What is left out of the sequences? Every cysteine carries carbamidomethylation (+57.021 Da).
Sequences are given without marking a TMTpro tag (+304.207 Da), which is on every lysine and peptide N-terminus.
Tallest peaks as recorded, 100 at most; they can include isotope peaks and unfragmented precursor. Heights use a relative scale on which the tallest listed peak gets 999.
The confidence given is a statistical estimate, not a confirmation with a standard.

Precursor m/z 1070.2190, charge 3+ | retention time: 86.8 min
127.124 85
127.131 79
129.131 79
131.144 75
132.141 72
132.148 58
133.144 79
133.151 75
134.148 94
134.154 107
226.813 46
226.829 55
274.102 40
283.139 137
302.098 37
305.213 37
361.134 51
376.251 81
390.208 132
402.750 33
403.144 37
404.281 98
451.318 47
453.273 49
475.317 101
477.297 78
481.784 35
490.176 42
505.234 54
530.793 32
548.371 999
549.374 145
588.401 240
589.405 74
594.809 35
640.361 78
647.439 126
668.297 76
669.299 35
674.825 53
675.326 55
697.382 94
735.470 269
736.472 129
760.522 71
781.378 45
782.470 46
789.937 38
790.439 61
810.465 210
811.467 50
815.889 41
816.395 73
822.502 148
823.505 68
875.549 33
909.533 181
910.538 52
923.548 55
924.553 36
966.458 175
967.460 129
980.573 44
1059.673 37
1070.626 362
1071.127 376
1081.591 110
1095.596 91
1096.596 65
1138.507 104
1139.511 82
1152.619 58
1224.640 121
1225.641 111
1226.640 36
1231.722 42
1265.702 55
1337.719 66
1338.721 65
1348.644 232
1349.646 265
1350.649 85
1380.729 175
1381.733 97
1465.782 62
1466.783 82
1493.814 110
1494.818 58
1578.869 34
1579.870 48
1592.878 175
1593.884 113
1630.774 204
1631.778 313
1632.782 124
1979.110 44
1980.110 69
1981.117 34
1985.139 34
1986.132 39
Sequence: VALFSTGDELQLPGQPLGDGQIYDTNR
Estimated confidence: 0.99
Other candidates: nothing close
Modified residues: only the fixed ones
Elemental formula: C135[13C]7H223N35[15N]2O47
Mass error: -0.7 ppm
Explained intensity: 54%
Order not shown by the fragments: P13-Q15, P16-L17, G18-D19, G20-Q21, T25-R27
What each peak is: 127.124 -> reporter ion, 127.131 -> reporter ion, 129.131 -> reporter ion, 131.144 -> reporter ion, 132.141 -> reporter ion, 132.148 -> reporter ion, 133.144 -> reporter ion, 133.151 -> reporter ion, 134.148 -> reporter ion, 134.154 -> reporter ion, 274.102 -> TGD internal, 283.139 -> PGQ internal, 302.098 -> GDE internal, 305.213 -> cleaved tag, 361.134 -> STGD internal, 390.208 -> y_3, 403.144 -> TGDE internal, 404.281 -> b_1, 475.317 -> b_2, 505.234 -> y_4, 588.401 -> b_3, 589.405 -> b_3 isotope, 668.297 -> y_5, 669.299 -> y_5 isotope, 674.825 -> y_12(2+), 675.326 -> y_12(2+) isotope, 735.470 -> b_4, 736.472 -> b_4 isotope, 781.378 -> y_6, 815.889 -> y_15(2+), 816.395 -> y_15(2+) isotope, 822.502 -> b_5, 823.505 -> b_5 isotope, 923.548 -> b_6, 924.553 -> b_6 isotope, 966.458 -> y_8, 967.460 -> y_8 isotope, 980.573 -> b_7, 1095.596 -> b_8, 1096.596 -> b_8 isotope, 1138.507 -> y_10, 1139.511 -> y_10 isotope, 1224.640 -> b_9, 1225.641 -> b_9 isotope, 1226.640 -> b_9 2nd isotope, 1337.719 -> b_10, 1338.721 -> b_10 isotope, 1348.644 -> y_12, 1349.646 -> y_12 isotope, 1350.649 -> y_12 2nd isotope, 1465.782 -> b_11, 1466.783 -> b_11 isotope, 1578.869 -> b_12, 1579.870 -> b_12 isotope, 1630.774 -> y_15, 1631.778 -> y_15 isotope, 1632.782 -> y_15 2nd isotope
Probable second peptide in the scan: ATYGIVGDALDIVPK (2+, m/z 1070.63): 451.318 -> y_1, 477.297 -> b_2, 548.371 -> y_2, 640.361 -> b_3, 647.439 -> y_3, 697.382 -> b_4, 760.522 -> y_4, 810.465 -> b_5, 875.549 -> y_5, 909.533 -> b_6, 1059.673 -> y_7, 1152.619 -> b_9, 1231.722 -> y_9, 1265.702 -> b_10, 1380.729 -> b_11, 1493.814 -> b_12, 1592.878 -> b_13

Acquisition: Proteins were digested with trypsin. Instrument for these spectra: Orbitrap Fusion Lumos.